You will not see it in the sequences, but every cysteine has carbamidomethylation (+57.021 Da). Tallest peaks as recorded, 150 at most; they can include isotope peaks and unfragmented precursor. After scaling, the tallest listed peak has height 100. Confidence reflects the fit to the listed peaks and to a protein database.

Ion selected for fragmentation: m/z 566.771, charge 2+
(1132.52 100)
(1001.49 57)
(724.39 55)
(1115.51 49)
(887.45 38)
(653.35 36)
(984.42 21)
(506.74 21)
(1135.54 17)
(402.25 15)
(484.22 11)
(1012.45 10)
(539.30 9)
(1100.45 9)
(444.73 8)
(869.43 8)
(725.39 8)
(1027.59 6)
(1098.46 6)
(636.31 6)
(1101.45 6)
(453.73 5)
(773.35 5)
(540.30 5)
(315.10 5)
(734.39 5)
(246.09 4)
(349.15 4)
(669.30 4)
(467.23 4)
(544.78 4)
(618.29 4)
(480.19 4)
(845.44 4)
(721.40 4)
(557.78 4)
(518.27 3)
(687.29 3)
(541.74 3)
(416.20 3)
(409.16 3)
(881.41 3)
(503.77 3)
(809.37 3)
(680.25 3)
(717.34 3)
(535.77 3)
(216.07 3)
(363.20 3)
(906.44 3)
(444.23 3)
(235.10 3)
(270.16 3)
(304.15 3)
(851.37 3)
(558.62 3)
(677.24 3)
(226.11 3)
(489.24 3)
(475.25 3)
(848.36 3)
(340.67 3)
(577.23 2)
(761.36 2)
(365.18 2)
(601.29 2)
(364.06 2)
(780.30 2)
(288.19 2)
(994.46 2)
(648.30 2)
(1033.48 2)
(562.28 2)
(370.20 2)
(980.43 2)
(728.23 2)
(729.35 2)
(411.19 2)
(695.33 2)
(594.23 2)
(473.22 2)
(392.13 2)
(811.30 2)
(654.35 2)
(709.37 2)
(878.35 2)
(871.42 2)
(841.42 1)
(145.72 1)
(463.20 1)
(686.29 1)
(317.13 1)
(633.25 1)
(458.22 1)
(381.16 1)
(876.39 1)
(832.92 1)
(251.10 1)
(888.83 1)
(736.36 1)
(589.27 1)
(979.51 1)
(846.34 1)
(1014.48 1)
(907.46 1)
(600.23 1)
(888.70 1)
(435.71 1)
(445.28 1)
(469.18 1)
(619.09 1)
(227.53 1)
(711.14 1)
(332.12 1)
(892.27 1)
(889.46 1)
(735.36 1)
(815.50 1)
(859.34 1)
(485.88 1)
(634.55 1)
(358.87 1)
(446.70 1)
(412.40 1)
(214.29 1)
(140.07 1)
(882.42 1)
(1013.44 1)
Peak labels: 402.25 [y3], 539.30 [y4], 270.16 [y4++], 653.35 [y5], 724.39 [y6], 887.45 [y7], 444.23 [y7++], 1001.49 [y8], 246.09 [b2], 409.16 [b3], 480.19 [b4], 435.71 [y7-NH3++], 392.13 [b3-NH3], 381.16 [a3], 1132.52 [precursor], 349.15 [int. NYA], 540.30 [y4 M+1], 654.35 [y5 M+1], 725.39 [y6 M+1]
Call: MNYANHNLR (99%)
Modifications: none
Calculated monoisotopic mass: 1131.5244 Da
Share of listed intensity explained: 49%
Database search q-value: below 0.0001
Measured neutral mass: 1131.527 Da
Order not shown by the fragments: N7-R9

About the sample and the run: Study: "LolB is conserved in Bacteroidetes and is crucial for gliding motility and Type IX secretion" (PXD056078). The sample originates from Flavobacterium johnsoniae. Outer membrane fractions of Flavobacterium johnsoniae wild type and lolA1 or lolB1 deletion strains grown in rich CYE medium were compared by label-free proteomics. The aim was to see which outer membrane proteins and lipoproteins, especially gliding and Type IX secretion components, depend on LolA1 and LolB1. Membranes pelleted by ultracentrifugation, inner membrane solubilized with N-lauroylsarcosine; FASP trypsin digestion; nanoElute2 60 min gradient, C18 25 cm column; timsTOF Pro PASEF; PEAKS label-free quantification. The protease used was trypsin. What were the spectra measured on? timsTOF Pro.